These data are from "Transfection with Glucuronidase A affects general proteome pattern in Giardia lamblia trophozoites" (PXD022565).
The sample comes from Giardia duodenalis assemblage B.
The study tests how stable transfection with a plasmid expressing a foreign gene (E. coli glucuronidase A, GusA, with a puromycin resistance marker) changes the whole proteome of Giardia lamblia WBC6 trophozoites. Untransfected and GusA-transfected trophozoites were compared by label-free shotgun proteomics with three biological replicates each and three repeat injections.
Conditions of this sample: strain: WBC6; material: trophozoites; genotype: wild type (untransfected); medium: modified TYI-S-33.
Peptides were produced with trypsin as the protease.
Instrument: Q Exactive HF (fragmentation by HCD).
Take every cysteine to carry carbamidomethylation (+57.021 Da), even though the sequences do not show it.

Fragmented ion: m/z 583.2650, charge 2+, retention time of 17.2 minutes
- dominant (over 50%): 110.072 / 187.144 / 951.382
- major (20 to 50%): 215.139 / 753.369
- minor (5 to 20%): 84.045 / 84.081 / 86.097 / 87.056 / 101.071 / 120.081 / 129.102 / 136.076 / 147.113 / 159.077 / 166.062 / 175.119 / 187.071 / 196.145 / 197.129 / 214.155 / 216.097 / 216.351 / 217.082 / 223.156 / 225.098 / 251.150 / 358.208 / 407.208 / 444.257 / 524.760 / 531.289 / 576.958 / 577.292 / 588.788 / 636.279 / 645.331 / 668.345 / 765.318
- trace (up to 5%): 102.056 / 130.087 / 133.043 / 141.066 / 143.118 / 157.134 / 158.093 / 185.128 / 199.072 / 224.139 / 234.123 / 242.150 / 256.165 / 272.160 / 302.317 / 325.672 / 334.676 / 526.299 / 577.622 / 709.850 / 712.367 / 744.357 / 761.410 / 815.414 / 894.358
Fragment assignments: [(175.12, "y1"), (407.21, "y3"), (636.28, "y5"), (765.32, "y6"), (894.36, "y7"), (951.38, "y8"), (215.14, "b2"), (272.16, "b3"), (158.09, "y1-NH3"), (197.13, "b2-H2O"), (187.14, "a2"), (84.05, "imm(E-H2O)"), (86.10, "imm(L/I)"), (87.06, "imm(N)"), (102.06, "imm(E)")]
Top candidate: TLGEENDTMR (confidence 90%)
Mods: none
Monoisotopic mass: 1164.5081 Da
Mass error: +6.3 ppm
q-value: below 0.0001
Looks chimeric with: HSQYSNNTFHSPTAR [z=3] - b2 225.10, y4 444.26, y5 531.29, y6 668.35, y7 815.41